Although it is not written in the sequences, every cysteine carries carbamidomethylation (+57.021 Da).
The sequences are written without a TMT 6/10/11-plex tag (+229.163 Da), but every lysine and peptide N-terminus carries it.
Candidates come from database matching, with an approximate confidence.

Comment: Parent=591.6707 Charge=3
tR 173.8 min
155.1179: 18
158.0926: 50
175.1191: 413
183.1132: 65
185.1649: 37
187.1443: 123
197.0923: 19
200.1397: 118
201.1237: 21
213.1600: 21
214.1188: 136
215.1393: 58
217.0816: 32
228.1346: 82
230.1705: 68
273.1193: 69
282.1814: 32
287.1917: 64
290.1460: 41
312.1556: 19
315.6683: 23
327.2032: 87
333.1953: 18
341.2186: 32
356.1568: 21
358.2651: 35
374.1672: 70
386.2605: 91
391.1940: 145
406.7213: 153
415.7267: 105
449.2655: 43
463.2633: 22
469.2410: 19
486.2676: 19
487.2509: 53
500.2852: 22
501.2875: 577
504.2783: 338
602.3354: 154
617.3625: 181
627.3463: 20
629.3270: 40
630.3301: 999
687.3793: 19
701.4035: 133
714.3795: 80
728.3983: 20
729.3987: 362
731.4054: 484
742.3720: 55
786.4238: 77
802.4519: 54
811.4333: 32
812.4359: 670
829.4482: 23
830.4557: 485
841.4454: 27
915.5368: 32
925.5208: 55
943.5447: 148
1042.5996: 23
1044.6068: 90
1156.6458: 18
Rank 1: GVDEVTIVNILTN[+0.9840]R
Estimated confidence: almost certain, 99%
Modifications: deamidation on N13 | Theoretical neutral mass: 1771.9883 Da | Explained intensity: 80% | Bond coverage: 11 of 13 | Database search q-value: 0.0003 | Stretches of unproven order: T6-V8
Peak identities:
- b4, 630.3301
- b6-H2O, 812.4359
- b3, 501.2875
- y6, 731.4054
- y1, 175.1191
- b5, 729.3987
- y4, 504.2783
- y5, 617.3625
- a4, 602.3354
- y3, 391.1940
- internal VN, 214.1188
- a5, 701.4035
- internal TI-CO, 187.1443
- internal NI-CO, 200.1397
- b2, 386.2605
- y9, 1044.6068
- internal IVN, 327.2032
- internal NI, 228.1346
- y6-NH3, 714.3795
- y3-NH3, 374.1672
- y2-NH3, 273.1193
- whole tag, 230.1705
- internal VT-H2O, 183.1132
- b1, 287.1917
- internal TI, 215.1393
- b7-H2O, 925.5208
- y4-NH3, 487.2509
- y1-NH3, 158.0926
- y2, 290.1460
- internal IV-CO, 185.1649
- a2, 358.2651
- internal NIL, 341.2186
- internal TN[+0.9840], 217.0816
- b8, 1042.5996
- internal VT, 201.1237
- internal IV, 213.1600
- y4-H2O, 486.2676
- b9, 1156.6458

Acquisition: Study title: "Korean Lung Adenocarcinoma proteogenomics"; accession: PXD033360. Sample origin: Homo sapiens. The sample: material: lung tissue; clinical group: never-smoker lung adenocarcinoma without EGFR or ALK alteration; extract: tryptic peptides, high-pH reversed-phase fraction, global proteome; fraction: 14. The protease used was trypsin. Fragmentation was carried out by HCD, with Q Exactive as the instrument.